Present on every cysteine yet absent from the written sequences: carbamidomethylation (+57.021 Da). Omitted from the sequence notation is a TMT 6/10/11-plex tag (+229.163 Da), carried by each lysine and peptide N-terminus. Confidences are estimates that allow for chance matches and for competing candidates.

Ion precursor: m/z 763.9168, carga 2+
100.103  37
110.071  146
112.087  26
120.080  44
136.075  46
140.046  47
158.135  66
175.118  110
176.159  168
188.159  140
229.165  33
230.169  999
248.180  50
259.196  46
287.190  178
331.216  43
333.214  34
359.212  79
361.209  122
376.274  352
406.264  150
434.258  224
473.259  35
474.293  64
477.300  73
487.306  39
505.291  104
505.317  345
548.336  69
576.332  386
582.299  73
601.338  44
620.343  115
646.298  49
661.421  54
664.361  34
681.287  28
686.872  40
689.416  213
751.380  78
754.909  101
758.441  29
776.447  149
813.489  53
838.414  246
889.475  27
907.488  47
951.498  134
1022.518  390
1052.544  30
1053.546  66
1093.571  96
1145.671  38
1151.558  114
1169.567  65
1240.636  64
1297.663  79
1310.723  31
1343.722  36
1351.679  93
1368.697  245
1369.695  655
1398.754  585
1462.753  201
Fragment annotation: {"y1": 376.274, "y2": 505.317, "y3": 620.343, "y4": 751.380, "y5": 838.414, "y6": 951.498, "y8": 1093.571, "y9": 1240.636, "b1": 287.190, "b2": 434.258, "b3": 505.291, "b4": 576.332, "b5": 689.416, "b6": 776.447, "b7": 907.488, "b8": 1022.518, "b9": 1151.558, "y2-H2O": 487.306, "b6-H2O": 758.441, "b7-H2O": 889.475, "a1": 259.196, "a2": 406.264, "a3": 477.300, "a4": 548.336, "a5": 661.421, "p-H2O 2+": 754.909, "Imm-F": 120.080, "intact tag": 230.169}
Best match: GFAALSMDEK - secure
Molecular formula: C62[13C]8H113N13[15N]2O20S | Precursor error: -1.7 ppm | Share of listed intensity explained: 57% | Bond coverage: 9 of 9 | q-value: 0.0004

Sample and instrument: The analysed material came from Nematostella vectensis. Conditions of this sample: material: decellularized mesoglea (extracellular matrix). For digestion, trypsin was used. The instrument used was Q Exactive.